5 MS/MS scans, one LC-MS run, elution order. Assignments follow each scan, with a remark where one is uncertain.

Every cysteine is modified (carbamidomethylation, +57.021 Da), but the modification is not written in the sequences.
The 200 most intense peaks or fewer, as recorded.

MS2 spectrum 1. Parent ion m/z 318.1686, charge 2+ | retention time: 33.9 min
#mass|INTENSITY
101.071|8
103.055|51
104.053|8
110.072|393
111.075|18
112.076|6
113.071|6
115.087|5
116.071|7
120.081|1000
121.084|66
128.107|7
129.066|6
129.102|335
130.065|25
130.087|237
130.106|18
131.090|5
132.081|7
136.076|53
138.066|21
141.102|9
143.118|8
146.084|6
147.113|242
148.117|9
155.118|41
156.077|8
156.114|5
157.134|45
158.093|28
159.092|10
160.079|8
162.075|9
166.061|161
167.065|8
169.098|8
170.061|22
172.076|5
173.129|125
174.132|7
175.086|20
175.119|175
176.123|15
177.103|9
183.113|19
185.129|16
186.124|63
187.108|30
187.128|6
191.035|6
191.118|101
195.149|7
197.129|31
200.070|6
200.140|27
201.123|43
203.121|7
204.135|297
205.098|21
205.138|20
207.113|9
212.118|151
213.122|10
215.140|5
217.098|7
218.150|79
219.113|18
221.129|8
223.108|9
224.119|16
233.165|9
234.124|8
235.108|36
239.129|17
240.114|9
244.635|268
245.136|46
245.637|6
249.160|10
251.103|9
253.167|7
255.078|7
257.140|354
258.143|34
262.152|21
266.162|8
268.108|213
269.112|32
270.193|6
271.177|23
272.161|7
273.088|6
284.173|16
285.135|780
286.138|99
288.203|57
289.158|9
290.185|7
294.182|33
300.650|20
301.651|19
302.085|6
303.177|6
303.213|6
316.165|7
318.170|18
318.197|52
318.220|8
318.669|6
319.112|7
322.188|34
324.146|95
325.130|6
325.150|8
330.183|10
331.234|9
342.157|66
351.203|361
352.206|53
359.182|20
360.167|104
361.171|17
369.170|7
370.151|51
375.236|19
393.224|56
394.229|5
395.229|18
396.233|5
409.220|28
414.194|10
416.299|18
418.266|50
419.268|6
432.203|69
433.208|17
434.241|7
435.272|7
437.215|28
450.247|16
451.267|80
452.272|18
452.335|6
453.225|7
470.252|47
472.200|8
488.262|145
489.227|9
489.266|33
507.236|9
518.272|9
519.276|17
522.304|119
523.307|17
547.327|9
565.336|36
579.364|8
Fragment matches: -
Top candidate: unknown

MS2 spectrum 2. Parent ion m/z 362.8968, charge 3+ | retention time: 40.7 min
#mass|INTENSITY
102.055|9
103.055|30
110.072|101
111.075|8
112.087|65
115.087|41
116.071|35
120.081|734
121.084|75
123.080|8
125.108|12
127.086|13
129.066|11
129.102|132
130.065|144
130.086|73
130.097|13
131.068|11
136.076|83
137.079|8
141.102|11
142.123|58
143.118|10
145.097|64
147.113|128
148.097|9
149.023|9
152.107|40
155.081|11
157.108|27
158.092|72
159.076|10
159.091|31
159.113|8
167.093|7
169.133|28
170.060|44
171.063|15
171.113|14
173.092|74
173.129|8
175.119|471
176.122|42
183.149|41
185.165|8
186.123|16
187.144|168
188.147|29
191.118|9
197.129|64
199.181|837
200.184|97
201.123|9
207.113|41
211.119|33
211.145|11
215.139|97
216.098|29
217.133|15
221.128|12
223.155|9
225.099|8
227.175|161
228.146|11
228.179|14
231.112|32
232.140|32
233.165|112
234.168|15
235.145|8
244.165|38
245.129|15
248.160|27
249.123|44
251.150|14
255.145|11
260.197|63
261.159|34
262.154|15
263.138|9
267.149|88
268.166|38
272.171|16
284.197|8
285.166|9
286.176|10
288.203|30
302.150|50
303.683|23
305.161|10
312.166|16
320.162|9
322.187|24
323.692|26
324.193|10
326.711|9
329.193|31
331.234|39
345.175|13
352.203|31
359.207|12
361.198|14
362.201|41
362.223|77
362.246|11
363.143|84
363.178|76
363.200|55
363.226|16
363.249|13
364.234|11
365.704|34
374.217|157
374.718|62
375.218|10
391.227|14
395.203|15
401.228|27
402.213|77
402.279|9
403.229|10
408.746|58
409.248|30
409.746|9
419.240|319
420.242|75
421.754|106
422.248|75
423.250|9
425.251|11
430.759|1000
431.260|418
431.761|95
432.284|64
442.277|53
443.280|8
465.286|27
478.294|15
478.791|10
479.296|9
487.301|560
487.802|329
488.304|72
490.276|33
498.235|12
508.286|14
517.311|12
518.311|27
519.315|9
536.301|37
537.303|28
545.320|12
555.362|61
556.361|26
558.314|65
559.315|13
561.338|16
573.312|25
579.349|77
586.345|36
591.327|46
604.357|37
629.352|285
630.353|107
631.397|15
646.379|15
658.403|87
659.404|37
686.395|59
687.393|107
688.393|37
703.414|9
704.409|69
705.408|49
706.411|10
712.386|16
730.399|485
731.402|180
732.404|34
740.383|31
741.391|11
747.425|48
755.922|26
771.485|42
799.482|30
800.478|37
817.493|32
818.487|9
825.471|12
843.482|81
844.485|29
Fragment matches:
ion	m/z
y1	175.119
y2	322.187
y3	419.240
y5	646.379
y5++	323.692
y6	747.425
y6++	374.217
y7++	430.759
y8++	487.301
b2	227.175
y1-H2O	157.108
y1-NH3	158.092
y2-NH3	305.161
y3-H2O	401.228
y3-NH3	402.213
y4-NH3	558.314
y5-NH3	629.352
y6-NH3	730.399
y6-NH3++	365.704
y7-NH3	843.482
y7-H2O++	421.754
y7-NH3++	422.248
y8-H2O++	478.294
a2	199.181
int(TA-CO)	145.097
int(TA-H2O)	155.081
int(TA)	173.092
int(LT-CO)	187.144
int(LT-H2O)	197.129
int(LT)	215.139
int(PF-CO)	217.133
int(AR)	228.146
int(PF)	245.129
int(LTA-H2O)	268.166
int(LTA)	286.176
int(TAR)	329.193
int(LTAR)	442.277
imm. R-NH3	112.087
imm. F	120.081
imm. F M+1	121.084
y1 M+1	176.122
int(LT-CO) M+1	188.147
a2 M+1	200.184
b2 M+1	228.179
y5++ M+1	324.193
y6++ M+1	374.718
y6++ M+2	375.218
y3 M+1	420.242
y7++ M+1	431.260
y7++ M+2	431.761
int(LTAR) M+1	443.280
y8-H2O++ M+1	478.791
y8-H2O++ M+2	479.296
y8++ M+1	487.802
y8++ M+2	488.304
y4-NH3 M+1	559.315
y5-NH3 M+1	630.353
y6-NH3 M+1	731.402
y6-NH3 M+2	732.404
y7-NH3 M+1	844.485
Top candidate: IILTARPFR 0.95
Bonds covered: 7 of 8
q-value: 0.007
Stretches of unproven order: A5-R6

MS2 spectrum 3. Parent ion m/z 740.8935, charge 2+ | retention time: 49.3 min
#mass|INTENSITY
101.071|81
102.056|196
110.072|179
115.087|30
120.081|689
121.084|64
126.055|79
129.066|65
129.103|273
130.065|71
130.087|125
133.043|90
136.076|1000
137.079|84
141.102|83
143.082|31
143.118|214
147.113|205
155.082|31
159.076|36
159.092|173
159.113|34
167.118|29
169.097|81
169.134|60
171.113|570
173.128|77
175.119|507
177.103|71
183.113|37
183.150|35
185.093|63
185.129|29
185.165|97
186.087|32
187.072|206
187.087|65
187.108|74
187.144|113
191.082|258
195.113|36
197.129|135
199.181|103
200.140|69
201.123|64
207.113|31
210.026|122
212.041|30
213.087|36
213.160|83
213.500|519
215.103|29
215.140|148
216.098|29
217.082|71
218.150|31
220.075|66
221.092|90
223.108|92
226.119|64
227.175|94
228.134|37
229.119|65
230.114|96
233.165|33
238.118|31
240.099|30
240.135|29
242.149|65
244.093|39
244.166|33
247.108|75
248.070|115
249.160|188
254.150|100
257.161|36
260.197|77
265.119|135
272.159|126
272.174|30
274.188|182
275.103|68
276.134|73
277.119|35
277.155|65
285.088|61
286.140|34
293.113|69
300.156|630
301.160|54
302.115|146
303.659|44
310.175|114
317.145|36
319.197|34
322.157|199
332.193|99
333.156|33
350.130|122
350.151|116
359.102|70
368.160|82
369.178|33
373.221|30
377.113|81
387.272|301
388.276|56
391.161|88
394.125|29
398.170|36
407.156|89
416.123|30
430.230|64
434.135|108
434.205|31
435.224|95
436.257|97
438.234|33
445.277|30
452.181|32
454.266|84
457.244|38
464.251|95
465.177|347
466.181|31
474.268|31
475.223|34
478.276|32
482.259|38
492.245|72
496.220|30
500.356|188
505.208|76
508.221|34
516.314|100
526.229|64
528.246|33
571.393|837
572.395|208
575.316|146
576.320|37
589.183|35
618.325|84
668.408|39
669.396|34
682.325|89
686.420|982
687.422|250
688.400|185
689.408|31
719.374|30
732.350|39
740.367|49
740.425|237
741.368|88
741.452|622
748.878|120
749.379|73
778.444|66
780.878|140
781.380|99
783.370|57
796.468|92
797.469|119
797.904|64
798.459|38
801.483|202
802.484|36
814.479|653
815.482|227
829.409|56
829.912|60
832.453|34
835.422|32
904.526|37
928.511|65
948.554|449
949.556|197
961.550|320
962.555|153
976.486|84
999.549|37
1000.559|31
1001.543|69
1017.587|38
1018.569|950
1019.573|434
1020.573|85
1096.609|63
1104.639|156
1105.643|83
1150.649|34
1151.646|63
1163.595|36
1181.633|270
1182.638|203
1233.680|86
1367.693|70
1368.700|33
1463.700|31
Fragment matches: -
Top candidate: no confident match

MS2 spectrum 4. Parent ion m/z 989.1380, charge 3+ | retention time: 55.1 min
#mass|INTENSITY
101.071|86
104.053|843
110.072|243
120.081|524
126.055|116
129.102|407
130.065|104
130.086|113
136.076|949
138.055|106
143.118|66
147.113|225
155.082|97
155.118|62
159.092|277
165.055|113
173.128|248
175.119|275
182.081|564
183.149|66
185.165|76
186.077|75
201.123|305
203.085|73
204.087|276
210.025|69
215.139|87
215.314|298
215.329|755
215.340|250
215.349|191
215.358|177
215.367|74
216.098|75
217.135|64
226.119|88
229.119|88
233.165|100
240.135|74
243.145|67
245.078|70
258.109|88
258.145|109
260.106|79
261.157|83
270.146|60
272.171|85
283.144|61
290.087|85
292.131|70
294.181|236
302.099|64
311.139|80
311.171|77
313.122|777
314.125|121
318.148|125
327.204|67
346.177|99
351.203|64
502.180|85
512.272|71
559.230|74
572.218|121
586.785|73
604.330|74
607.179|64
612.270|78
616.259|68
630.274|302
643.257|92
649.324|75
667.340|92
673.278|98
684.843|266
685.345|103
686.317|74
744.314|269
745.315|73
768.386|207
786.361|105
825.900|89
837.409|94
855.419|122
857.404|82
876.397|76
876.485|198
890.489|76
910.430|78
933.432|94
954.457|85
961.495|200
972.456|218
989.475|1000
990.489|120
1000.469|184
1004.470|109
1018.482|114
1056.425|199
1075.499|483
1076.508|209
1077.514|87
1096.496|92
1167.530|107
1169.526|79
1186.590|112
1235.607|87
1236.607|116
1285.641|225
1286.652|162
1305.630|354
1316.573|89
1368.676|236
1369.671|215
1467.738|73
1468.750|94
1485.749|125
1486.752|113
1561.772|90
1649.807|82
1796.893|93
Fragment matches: -
Top candidate: unknown

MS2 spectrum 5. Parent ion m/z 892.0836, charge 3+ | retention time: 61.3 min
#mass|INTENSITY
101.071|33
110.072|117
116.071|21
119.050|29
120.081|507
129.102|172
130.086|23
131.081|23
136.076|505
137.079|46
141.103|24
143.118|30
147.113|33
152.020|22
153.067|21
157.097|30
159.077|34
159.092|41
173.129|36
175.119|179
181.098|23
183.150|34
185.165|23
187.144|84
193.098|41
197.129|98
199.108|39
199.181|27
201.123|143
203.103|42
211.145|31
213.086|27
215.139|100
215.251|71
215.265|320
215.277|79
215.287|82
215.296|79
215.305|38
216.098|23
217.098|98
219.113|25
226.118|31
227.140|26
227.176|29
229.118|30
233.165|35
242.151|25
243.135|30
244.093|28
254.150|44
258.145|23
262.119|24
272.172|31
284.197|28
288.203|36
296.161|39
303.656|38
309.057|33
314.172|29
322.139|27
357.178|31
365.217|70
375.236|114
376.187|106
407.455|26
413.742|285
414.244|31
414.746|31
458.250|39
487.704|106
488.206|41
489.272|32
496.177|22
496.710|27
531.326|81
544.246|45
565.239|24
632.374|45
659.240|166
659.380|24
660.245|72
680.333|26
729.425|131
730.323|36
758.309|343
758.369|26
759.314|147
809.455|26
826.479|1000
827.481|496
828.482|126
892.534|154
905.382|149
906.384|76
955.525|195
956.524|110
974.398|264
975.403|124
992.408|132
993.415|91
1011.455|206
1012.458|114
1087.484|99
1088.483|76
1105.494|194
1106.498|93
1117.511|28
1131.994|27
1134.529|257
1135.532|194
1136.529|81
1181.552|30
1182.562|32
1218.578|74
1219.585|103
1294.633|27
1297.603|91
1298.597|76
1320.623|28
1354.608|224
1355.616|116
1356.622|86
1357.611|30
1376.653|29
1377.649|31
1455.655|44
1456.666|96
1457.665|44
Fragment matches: -
Top candidate: unidentified

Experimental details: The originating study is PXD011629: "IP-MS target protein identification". The sample: material: SDS-PAGE gel band of immunoprecipitate; treatment: immunoprecipitation with monoclonal antibody; extract: antibody pull-down, in-gel digest. The peptides result from digestion with trypsin. Fragmentation = HCD.